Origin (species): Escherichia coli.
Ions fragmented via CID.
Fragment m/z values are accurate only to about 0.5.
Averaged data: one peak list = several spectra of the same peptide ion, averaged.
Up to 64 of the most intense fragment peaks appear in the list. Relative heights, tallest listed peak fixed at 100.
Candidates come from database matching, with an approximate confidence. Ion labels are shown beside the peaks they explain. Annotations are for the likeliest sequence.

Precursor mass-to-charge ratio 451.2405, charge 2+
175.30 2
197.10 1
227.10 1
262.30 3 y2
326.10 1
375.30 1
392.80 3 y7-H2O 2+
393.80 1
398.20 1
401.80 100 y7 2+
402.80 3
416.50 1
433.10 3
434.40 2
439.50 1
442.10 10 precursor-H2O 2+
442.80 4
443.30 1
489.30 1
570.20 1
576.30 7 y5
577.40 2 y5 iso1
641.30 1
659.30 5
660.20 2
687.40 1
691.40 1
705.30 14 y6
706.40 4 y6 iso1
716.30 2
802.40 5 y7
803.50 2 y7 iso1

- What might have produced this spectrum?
  VPESNISR, probability 99%